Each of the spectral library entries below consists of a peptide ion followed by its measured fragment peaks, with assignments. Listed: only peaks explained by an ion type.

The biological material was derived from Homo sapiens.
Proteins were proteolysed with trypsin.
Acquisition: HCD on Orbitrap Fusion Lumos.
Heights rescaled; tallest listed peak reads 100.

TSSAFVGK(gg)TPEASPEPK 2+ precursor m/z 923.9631
#1 189.086,2 (b2)
#2 226.154,4 (y2-H2O)
#3 244.165,20 (y2)
#4 258.107,6 (b3-H2O)
#5 276.118,2 (b3)
#6 306.143,5 (SAF internal)
#7 329.145,13 (b4-H2O)
#8 347.156,6 (b4)
#9 401.211,4 (GK(gg)T internal)
#10 466.229,9 (a5)
#11 470.259,13 (y4)
#12 476.214,14 (b5-H2O)
#13 494.224,13 (b5)
#14 500.284,4 (VGK(gg)T internal)
#15 557.287,13 (y5)
#16 575.283,8 (b6-H2O)
#17 593.291,9 (b6)
#18 611.265,3 (PEASPE internal)
#19 627.818,5 (y11²⁺)
#20 628.330,9 (y6)
#21 677.356,4 (y12²⁺)
#22 750.892,5 (y13²⁺)
#23 786.398,3 (y14²⁺)
#24 829.920,5 (y15²⁺)
#25 854.425,42 (y8)
#26 892.456,6 (b8)
#27 914.954,6 (parent-H2O²⁺)
#28 937.465,3 (y9-H2O)
#29 955.474,40 (y9)
#30 993.494,6 (b9)
#31 1197.608,18 (y10)
#32 1236.626,6 (y11-H2O)
#33 1254.629,100 (y11)
#34 1353.696,32 (y12)
#35 1500.767,9 (y13)
Probability correct: 0.99